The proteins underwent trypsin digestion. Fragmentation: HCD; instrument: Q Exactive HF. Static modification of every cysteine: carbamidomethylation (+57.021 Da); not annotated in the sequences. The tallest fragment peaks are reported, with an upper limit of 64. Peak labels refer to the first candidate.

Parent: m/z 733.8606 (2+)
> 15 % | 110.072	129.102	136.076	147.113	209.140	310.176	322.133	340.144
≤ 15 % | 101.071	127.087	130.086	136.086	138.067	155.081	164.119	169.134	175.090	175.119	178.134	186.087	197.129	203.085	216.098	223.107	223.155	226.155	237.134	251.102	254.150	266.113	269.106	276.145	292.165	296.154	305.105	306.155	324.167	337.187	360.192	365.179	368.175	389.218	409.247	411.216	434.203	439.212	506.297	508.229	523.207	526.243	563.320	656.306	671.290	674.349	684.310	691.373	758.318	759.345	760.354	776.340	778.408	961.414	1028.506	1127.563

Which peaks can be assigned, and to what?
147.113 (y1 +K), 310.176 (y2 +Y), 409.247 (y3 +V), 506.297 (y4 +P), 563.320 (y5 +G), 691.373 (y6 +Q), 778.408 (y7 +S), 1028.506 (y9 +SY), 1127.563 (y10 +V), 203.085 (b2 +AM), 340.144 (b3 +H), 439.212 (b4 +V), 526.243 (b5 +S), 776.340 (b7 +YS), 961.414 (b9 +QG), 129.102 (y1-H2O), 130.086 (y1-NH3), 292.165 (y2-H2O), 674.349 (y6-NH3), 322.133 (b3-H2O), 508.229 (b5-H2O), 671.290 (b6-H2O), 175.090 (a2), 411.216 (a4), 127.087 (internal GP-CO), 155.081 (internal GP), 169.134 (internal PV-CO), 186.087 (internal QG), 197.129 (internal PV), 209.140 (internal HV-CO), 216.098 (internal SQ), 223.107 (internal SY-CO), 237.134 (internal HV), 251.102 (internal SY), 254.150 (internal GPV), 269.106 (internal MH), 306.155 (internal HVS-H2O), 324.167 (internal HVS), 360.192 (internal PVY), 368.175 (internal MHV), 101.071 (immonium Q), 110.072 (immonium H), 136.076 (immonium Y)

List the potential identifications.
AMHVSYSQGPVYK - high

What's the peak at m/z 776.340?
m/z 776.340 represents b7, namely the first 7 residues (AMHVSYS), charge 1+.

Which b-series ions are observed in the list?
b2, b3, b4, b5, b7 and b9.